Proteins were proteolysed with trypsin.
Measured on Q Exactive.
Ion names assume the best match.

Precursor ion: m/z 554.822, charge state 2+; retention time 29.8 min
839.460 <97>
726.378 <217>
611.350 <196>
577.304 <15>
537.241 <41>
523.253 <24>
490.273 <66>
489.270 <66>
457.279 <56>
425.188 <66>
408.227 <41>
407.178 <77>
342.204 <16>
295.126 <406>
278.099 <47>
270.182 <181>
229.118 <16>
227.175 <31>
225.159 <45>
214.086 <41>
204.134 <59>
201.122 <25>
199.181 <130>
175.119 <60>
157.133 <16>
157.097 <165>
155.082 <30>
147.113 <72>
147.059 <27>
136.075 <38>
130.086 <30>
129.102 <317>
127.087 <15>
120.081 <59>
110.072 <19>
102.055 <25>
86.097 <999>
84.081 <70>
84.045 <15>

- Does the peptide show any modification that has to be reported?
  No, none.

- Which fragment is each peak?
    147.113 y1 +K
  204.134 y2 +G
  457.279 y5 +PGV
  611.350 y7 +GP
  726.378 y8 +D
  839.460 y9 +L
  157.097 b2 +GV
  270.182 b3 +L
  130.086 y1-NH3
  129.102 a2
  127.087 int(GP-CO)
  155.082 int(GP)
  199.181 int(LL-CO)
  201.122 int(LD-CO)
  227.175 int(LL)
  229.118 int(LD)
  342.204 int(LLD)
  408.227 int(PPGVG)
  84.081 immonium K-NH3
  86.097 immonium L/I

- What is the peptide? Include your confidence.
  GVLLDGPPGVGK, 99%